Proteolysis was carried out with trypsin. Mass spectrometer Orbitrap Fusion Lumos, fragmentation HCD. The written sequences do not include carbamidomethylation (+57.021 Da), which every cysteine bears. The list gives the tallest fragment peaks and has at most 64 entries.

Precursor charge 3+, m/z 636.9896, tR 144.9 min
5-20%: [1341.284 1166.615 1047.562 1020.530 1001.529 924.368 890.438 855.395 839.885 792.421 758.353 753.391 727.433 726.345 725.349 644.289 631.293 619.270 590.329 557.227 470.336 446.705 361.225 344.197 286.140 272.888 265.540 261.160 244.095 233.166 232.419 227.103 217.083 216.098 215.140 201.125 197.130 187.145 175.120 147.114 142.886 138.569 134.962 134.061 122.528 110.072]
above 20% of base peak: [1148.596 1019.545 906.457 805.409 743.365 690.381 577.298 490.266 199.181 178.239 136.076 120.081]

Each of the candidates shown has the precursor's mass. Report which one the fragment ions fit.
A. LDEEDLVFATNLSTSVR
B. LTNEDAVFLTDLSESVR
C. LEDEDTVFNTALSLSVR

B (LTNEDAVFLTDLSESVR). Matched b and y ions by option: 2 for A, 13 for B and 2 for C.

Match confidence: near certain
Peak identities: 906.457 -> y8, 577.298 -> y5, 805.409 -> y7, 690.381 -> y6, 120.081 -> imm(F), 743.365 -> b7, 1019.545 -> y9, 490.266 -> y4, 1148.596 -> y10-18, 890.438 -> b8, 1166.615 -> y10, 215.140 -> b2, 175.120 -> y1, 233.166 -> FL-28 internal, 726.345 -> b7-17, 644.289 -> b6, 361.225 -> y3, 344.197 -> y3-17, 187.145 -> a2, 1001.529 -> y9-18, 217.083 -> TD internal, 725.349 -> b7-18, 244.095 -> NE internal, 201.125 -> LS internal, 216.098 -> TN internal, 197.130 -> b2-18, 261.160 -> FL internal, 286.140 -> DAV internal